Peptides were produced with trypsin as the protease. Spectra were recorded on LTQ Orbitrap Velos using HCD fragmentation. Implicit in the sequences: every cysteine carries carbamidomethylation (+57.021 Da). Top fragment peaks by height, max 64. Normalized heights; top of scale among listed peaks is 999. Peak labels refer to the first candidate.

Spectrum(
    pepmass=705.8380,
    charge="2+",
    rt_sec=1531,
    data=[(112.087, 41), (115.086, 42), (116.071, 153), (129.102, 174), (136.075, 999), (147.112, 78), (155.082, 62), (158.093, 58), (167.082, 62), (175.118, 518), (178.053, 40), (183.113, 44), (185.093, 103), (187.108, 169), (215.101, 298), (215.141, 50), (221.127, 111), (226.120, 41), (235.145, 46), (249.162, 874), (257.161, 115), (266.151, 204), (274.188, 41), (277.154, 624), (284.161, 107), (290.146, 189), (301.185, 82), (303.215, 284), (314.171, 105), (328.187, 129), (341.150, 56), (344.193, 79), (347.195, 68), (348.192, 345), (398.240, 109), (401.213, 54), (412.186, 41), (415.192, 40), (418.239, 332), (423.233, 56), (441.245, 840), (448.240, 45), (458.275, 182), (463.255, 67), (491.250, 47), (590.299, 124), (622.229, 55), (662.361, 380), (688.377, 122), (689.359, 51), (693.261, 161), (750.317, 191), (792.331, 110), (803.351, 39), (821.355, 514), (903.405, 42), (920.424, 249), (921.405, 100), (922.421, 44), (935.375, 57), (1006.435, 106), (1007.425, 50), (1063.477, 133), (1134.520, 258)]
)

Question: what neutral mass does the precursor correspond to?
1409.661 Da, i.e. (m/z − 1.00728) × 2.

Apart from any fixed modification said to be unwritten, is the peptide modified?
Reportable modification: yes; methylation on E4.

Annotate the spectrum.
immonium R-NH3 = 112.09, y1-H2O = 129.10, immonium Y = 136.08, y1 = 147.11, int AE[+14.0157]-CO = 187.11, int AE[+14.0157] = 215.10, a2 = 249.16, b2 = 277.15, y2 = 303.22, int AE[+14.0157]V = 314.17, int LAE[+14.0157] = 328.19, b3 = 348.19, y3-NH3 = 401.21, y3 = 418.24, a4 = 463.26, b4 = 491.25, y6 = 750.32, y7-H2O = 803.35, y7 = 821.36, y8-NH3 = 903.41, y8 = 920.42, y9 = 1063.48, y10 = 1134.52

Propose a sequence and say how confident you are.
YLAE[+14.0157]VACGDDRK (0.90)

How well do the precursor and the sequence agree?
The calculated value is m/z 705.8377, and the resulting error is +0.4 ppm.